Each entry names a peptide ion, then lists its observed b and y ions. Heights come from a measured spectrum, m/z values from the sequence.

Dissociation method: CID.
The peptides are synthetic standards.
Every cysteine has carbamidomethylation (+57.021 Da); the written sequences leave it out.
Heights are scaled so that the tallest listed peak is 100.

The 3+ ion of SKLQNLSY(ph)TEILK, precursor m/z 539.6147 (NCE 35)
Peak: 187.144 / 1 = y3++
Peak: 216.134 / 23 = b2
Peak: 229.142 / 2 = b4++
Peak: 251.665 / 1 = y4++
Peak: 260.197 / 9 = y2
Peak: 286.164 / 4 = b5++
Peak: 302.189 / 4 = y5++
Peak: 329.218 / 72 = b3
Peak: 342.706 / 43 = b6++
Peak: 373.281 / 12 = y3
Peak: 386.222 / 33 = b7++
Peak: 423.704 / 13 = y6++
Peak: 457.277 / 30 = b4
Peak: 467.220 / 100 = y7++
Peak: 502.324 / 19 = y4
Peak: 507.736 / 32 = b8++
Peak: 523.762 / 43 = y8++
Peak: 558.260 / 4 = b9++
Peak: 571.320 / 54 = b5
Peak: 580.784 / 78 = y9++
Peak: 603.371 / 50 = y5
Peak: 622.782 / 13 = b10++
Peak: 644.813 / 17 = y10++
Peak: 679.324 / 18 = b11++
Peak: 684.404 / 48 = b6
Peak: 701.355 / 35 = y11++
Peak: 735.866 / 21 = b12++
Peak: 765.402 / 14 = y12++
Peak: 771.436 / 11 = b7
Peak: 846.401 / 72 = y6
Peak: 933.433 / 91 = y7
Peak: 1014.466 / 2 = b8
Peak: 1046.517 / 2 = y8
Peak: 1160.560 / 1 = y9

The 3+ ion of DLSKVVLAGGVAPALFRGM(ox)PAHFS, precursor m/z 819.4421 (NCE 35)
Peak: 253.118 / 2 = y2
Peak: 316.150 / 3 = b3
Peak: 321.695 / 1 = b6++
Peak: 353.155 / 2 = y6++
Peak: 381.666 / 2 = y7++
Peak: 390.177 / 8 = y3
Peak: 413.755 / 2 = b8++
Peak: 442.266 / 2 = b9++
Peak: 444.245 / 7 = b4
Peak: 459.716 / 2 = y8++
Peak: 461.214 / 3 = y4
Peak: 470.777 / 3 = b10++
Peak: 520.311 / 2 = b11++
Peak: 533.250 / 4 = y9++
Peak: 543.314 / 21 = b5
Peak: 555.830 / 4 = b12++
Peak: 558.267 / 15 = y5
Peak: 589.792 / 4 = y10++
Peak: 604.356 / 4 = b13++
Peak: 625.311 / 6 = y11++
Peak: 639.874 / 5 = b14++
Peak: 642.382 / 20 = b6
Peak: 673.837 / 34 = y12++
Peak: 696.417 / 12 = b15++
Peak: 705.302 / 8 = y6
Peak: 709.356 / 38 = y13++
Peak: 755.466 / 29 = b7
Peak: 758.890 / 23 = y14++
Peak: 762.324 / 21 = y7
Peak: 769.951 / 9 = b16++
Peak: 787.401 / 32 = y15++
Peak: 826.503 / 11 = b8
Peak: 848.001 / 4 = b17++
Peak: 851.430 / 68 = y17++
Peak: 876.512 / 16 = b18++
Peak: 883.525 / 12 = b9
Peak: 907.972 / 66 = y18++
Peak: 918.425 / 6 = y8
Peak: 940.546 / 13 = b10
Peak: 950.030 / 12 = b19++
Peak: 957.506 / 100 = y19++
Peak: 998.556 / 4 = b20++
Peak: 1007.041 / 60 = y20++
Peak: 1034.075 / 7 = b21++
Peak: 1039.615 / 34 = b11
Peak: 1065.493 / 11 = y9
Peak: 1071.088 / 6 = y21++
Peak: 1102.604 / 11 = b22++
Peak: 1110.652 / 11 = b12
Peak: 1114.604 / 6 = y22++
Peak: 1171.146 / 2 = y23++
Peak: 1176.138 / 5 = b23++
Peak: 1178.578 / 5 = y10
Peak: 1207.704 / 1 = b13
Peak: 1249.615 / 3 = y11
Peak: 1278.742 / 2 = b14
Peak: 1346.667 / 17 = y12
Peak: 1417.704 / 4 = y13

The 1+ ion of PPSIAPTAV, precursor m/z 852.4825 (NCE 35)
Peak: 282.145 / 10 = b3
Peak: 387.224 / 27 = y4
Peak: 395.229 / 28 = b4
Peak: 458.261 / 13 = y5
Peak: 466.266 / 100 = b5
Peak: 563.319 / 2 = b6
Peak: 571.345 / 2 = y6
Peak: 664.366 / 10 = b7
Peak: 735.404 / 40 = b8
Peak: 755.430 / 15 = y8

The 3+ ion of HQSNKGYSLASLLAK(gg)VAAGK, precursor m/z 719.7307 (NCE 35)
Peak: 204.134 / 4 = y2
Peak: 223.142 / 2 = y5++
Peak: 234.104 / 3 = b4++
Peak: 266.125 / 13 = b2
Peak: 275.171 / 24 = y3
Peak: 298.151 / 6 = b5++
Peak: 326.662 / 2 = b6++
Peak: 344.211 / 4 = y6++
Peak: 346.208 / 20 = y4
Peak: 353.157 / 5 = b3
Peak: 379.730 / 7 = y7++
Peak: 408.193 / 10 = b7++
Peak: 436.272 / 11 = y8++
Peak: 445.277 / 32 = y5
Peak: 451.709 / 4 = b8++
Peak: 467.200 / 9 = b4
Peak: 492.814 / 4 = y9++
Peak: 508.251 / 13 = b9++
Peak: 536.330 / 11 = y10++
Peak: 543.770 / 21 = b10++
Peak: 571.848 / 20 = y11++
Peak: 587.286 / 31 = b11++
Peak: 595.295 / 18 = b5
Peak: 628.390 / 10 = y12++
Peak: 643.828 / 54 = b12++
Peak: 652.316 / 20 = b6
Peak: 671.906 / 14 = y13++
Peak: 687.415 / 86 = y6
Peak: 700.370 / 88 = b13++
Peak: 735.889 / 11 = b14++
Peak: 753.438 / 8 = y14++
Peak: 758.452 / 100 = y7
Peak: 781.949 / 10 = y15++
Peak: 815.379 / 28 = b7
Peak: 845.996 / 12 = y16++
Peak: 856.958 / 43 = b15++
Peak: 871.536 / 99 = y8
Peak: 902.411 / 12 = b8
Peak: 906.492 / 67 = b16++
Peak: 942.010 / 61 = b17++
Peak: 946.534 / 51 = y18++
Peak: 977.529 / 87 = b18++
Peak: 984.620 / 26 = y9
Peak: 1006.040 / 19 = b19++
Peak: 1010.563 / 27 = y19++
Peak: 1015.496 / 17 = b9
Peak: 1071.652 / 28 = y10
Peak: 1086.533 / 12 = b10
Peak: 1142.689 / 16 = y11
Peak: 1173.565 / 5 = b11
Peak: 1255.773 / 1 = y12
Peak: 1286.649 / 6 = b12
Peak: 1342.805 / 3 = y13
Peak: 1399.733 / 4 = b13
Peak: 1470.770 / 1 = b14

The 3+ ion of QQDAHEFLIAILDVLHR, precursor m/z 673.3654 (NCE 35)
Peak: 257.124 / 1 = b2
Peak: 262.669 / 6 = y4++
Peak: 312.178 / 26 = y2
Peak: 320.182 / 1 = y5++
Peak: 355.149 / 8 = b6++
Peak: 376.724 / 11 = y6++
Peak: 425.262 / 32 = y3
Peak: 433.266 / 11 = y7++
Peak: 468.785 / 18 = y8++
Peak: 485.225 / 6 = b8++
Peak: 524.330 / 39 = y4
Peak: 525.327 / 14 = y9++
Peak: 541.767 / 8 = b9++
Peak: 577.285 / 21 = b10++
Peak: 580.247 / 1 = b5
Peak: 581.869 / 2 = y10++
Peak: 633.828 / 6 = b11++
Peak: 639.357 / 100 = y5
Peak: 655.403 / 18 = y11++
Peak: 719.924 / 15 = y12++
Peak: 747.883 / 6 = b13++
Peak: 752.441 / 89 = y6
Peak: 788.454 / 58 = y13++
Peak: 797.417 / 2 = b14++
Peak: 823.972 / 14 = y14++
Peak: 853.959 / 2 = b15++
Peak: 865.525 / 46 = y7
Peak: 881.486 / 38 = y15++
Peak: 922.489 / 11 = b16++
Peak: 936.562 / 46 = y8
Peak: 945.515 / 2 = y16++
Peak: 969.442 / 2 = b8
Peak: 1049.647 / 11 = y9
Peak: 1082.526 / 4 = b9
Peak: 1153.564 / 4 = b10
Peak: 1162.731 / 2 = y10

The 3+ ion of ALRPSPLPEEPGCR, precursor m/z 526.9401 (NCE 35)
Peak: 245.116 / 5 = y4++
Peak: 311.687 / 4 = b6++
Peak: 341.230 / 2 = b3
Peak: 368.229 / 20 = b7++
Peak: 392.171 / 3 = y3
Peak: 416.756 / 4 = b8++
Peak: 422.685 / 100 = y7++
Peak: 481.277 / 8 = b9++
Peak: 489.224 / 19 = y4
Peak: 545.798 / 21 = b10++
Peak: 594.325 / 1 = b11++
Peak: 618.266 / 5 = y5
Peak: 619.795 / 3 = y11++
Peak: 735.451 / 44 = b7
Peak: 747.309 / 3 = y6
Peak: 844.362 / 15 = y7
Peak: 1090.589 / 2 = b10

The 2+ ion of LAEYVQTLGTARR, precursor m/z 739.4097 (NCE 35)
Peak: 314.171 / 10 = b3
Peak: 387.733 / 3 = y7++
Peak: 402.257 / 2 = y3
Peak: 451.762 / 6 = y8++
Peak: 477.234 / 10 = b4
Peak: 501.296 / 9 = y9++
Peak: 503.305 / 4 = y4
Peak: 560.326 / 13 = y5
Peak: 576.303 / 8 = b5
Peak: 582.828 / 100 = y10++
Peak: 647.349 / 15 = y11++
Peak: 652.354 / 2 = b12++
Peak: 673.410 / 11 = y6
Peak: 682.868 / 10 = y12++
Peak: 704.361 / 6 = b6
Peak: 774.458 / 5 = y7
Peak: 805.409 / 3 = b7
Peak: 902.517 / 11 = y8
Peak: 918.493 / 3 = b8
Peak: 1001.585 / 4 = y9
Peak: 1147.599 / 13 = b11
Peak: 1164.648 / 2 = y10
Peak: 1303.700 / 25 = b12

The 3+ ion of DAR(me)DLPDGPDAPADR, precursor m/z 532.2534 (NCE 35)
Peak: 175.119 / 3 = y1
Peak: 187.071 / 4 = b2
Peak: 229.622 / 12 = y4++
Peak: 265.140 / 4 = y5++
Peak: 290.146 / 2 = y2
Peak: 293.153 / 2 = b5++
Peak: 341.680 / 5 = b6++
Peak: 361.183 / 5 = y3
Peak: 371.180 / 34 = y7++
Peak: 399.193 / 21 = b7++
Peak: 427.704 / 10 = b8++
Peak: 457.204 / 3 = y9++
Peak: 458.236 / 100 = y4
Peak: 472.215 / 6 = b4
Peak: 476.230 / 7 = b9++
Peak: 505.731 / 27 = y10++
Peak: 529.273 / 1 = y5
Peak: 562.273 / 3 = y11++
Peak: 569.262 / 51 = b11++
Peak: 585.299 / 27 = b5
Peak: 617.789 / 3 = b12++
Peak: 644.300 / 12 = y6
Peak: 653.307 / 1 = b13++
Peak: 682.352 / 5 = b6
Peak: 704.844 / 4 = y13++
Peak: 710.821 / 2 = b14++
Peak: 740.363 / 4 = y14++
Peak: 741.353 / 7 = y7
Peak: 797.379 / 8 = b7
Peak: 798.374 / 3 = y8
Peak: 854.400 / 17 = b8
Peak: 913.401 / 2 = y9
Peak: 951.453 / 1 = b9
Peak: 1137.517 / 2 = b11

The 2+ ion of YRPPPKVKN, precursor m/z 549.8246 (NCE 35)
Peak: 261.156 / 7 = y2
Peak: 320.172 / 23 = b2
Peak: 360.224 / 3 = y3
Peak: 370.216 / 1 = b6++
Peak: 419.750 / 11 = b7++
Peak: 468.293 / 1 = y8++
Peak: 483.798 / 100 = b8++
Peak: 739.425 / 16 = b6
Peak: 779.477 / 34 = y7
Peak: 838.493 / 27 = b7

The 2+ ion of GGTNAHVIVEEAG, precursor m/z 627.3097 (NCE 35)
Peak: 276.119 / 2 = y3
Peak: 330.141 / 2 = b4
Peak: 405.162 / 5 = y4
Peak: 489.754 / 3 = b10++
Peak: 504.230 / 6 = y5
Peak: 538.237 / 2 = b6
Peak: 554.275 / 26 = b11++
Peak: 570.288 / 1 = y11++
Peak: 589.794 / 100 = b12++
Peak: 598.799 / 1 = y12++
Peak: 617.314 / 2 = y6
Peak: 637.305 / 1 = b7
Peak: 750.389 / 15 = b8
Peak: 849.458 / 23 = b9
Peak: 978.500 / 12 = b10
Peak: 1107.543 / 6 = b11

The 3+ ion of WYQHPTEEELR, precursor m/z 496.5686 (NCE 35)
Peak: 175.119 / 4 = y1
Peak: 288.203 / 43 = y2
Peak: 350.150 / 14 = b2
Peak: 407.188 / 2 = b6++
Peak: 417.246 / 8 = y3
Peak: 437.219 / 90 = y7++
Peak: 478.208 / 24 = b3
Peak: 505.749 / 14 = y8++
Peak: 546.288 / 12 = y4
Peak: 569.778 / 57 = y9++
Peak: 600.751 / 14 = b9++
Peak: 615.267 / 12 = b4
Peak: 651.310 / 100 = y10++
Peak: 657.293 / 2 = b10++
Peak: 675.331 / 14 = y5
Peak: 776.378 / 4 = y6
Peak: 873.431 / 12 = y7

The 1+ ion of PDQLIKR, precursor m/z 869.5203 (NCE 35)
Peak: 303.214 / 5 = y2
Peak: 341.146 / 100 = b3
Peak: 416.298 / 6 = y3
Peak: 454.230 / 92 = b4
Peak: 529.382 / 7 = y4
Peak: 567.314 / 13 = b5
Peak: 657.441 / 1 = y5

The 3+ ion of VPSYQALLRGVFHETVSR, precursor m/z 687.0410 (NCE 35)
Peak: 364.688 / 8 = y6++
Peak: 438.222 / 5 = y7++
Peak: 462.267 / 5 = y4
Peak: 514.798 / 5 = b9++
Peak: 516.267 / 5 = y9++
Peak: 543.309 / 5 = b10++
Peak: 591.310 / 8 = y5
Peak: 592.843 / 8 = b11++
Peak: 594.318 / 8 = y10++
Peak: 646.320 / 3 = b6
Peak: 650.860 / 13 = y11++
Peak: 666.377 / 18 = b12++
Peak: 707.402 / 11 = y12++
Peak: 728.369 / 8 = y6
Peak: 734.907 / 8 = b13++
Peak: 742.920 / 26 = y13++
Peak: 759.404 / 3 = b7
Peak: 799.428 / 5 = b14++
Peak: 806.950 / 26 = y14++
Peak: 872.488 / 3 = b8
Peak: 875.437 / 11 = y7
Peak: 888.481 / 26 = y15++
Peak: 931.997 / 100 = y16++
Peak: 980.524 / 37 = y17++
Peak: 1031.527 / 3 = y9